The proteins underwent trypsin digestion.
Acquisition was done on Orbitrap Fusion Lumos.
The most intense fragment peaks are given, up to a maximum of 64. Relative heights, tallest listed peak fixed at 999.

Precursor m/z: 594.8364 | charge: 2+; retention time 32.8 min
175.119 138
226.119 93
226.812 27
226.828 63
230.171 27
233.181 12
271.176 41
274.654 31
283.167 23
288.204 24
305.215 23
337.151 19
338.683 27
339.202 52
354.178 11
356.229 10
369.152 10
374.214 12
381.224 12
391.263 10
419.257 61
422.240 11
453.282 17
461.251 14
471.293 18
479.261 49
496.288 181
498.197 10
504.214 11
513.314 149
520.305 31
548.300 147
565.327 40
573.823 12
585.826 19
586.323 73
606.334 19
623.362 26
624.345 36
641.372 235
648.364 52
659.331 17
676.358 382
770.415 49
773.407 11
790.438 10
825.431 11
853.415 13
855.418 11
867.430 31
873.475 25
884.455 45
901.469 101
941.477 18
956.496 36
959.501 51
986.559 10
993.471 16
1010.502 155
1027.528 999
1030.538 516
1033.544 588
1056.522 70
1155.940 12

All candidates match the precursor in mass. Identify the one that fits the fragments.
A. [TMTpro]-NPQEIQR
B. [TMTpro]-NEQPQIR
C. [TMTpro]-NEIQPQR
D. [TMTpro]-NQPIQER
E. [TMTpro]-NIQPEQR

Best fit: B
The b and y ions that match come to 4 for A, 10 for B, 5 for C, 3 for D and 3 for E.

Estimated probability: 99%
Annotation: 175.119: y1, 288.204: y2, 513.314: y4, 641.372: y5, 770.415: y6, 419.257: b1, 548.300: b2, 676.358: b3, 773.407: b4, 901.469: b5, 271.176: y2-NH3, 496.288: y4-NH3, 624.345: y5-NH3, 659.331: b3-NH3, 391.263: a1, 520.305: a2, 648.364: a3, 873.475: a5, 585.826: prec-H2O 2+, 586.323: prec-NH3 2+, 339.202: internal PQI, 354.178: internal QPQ, 305.215: whole tag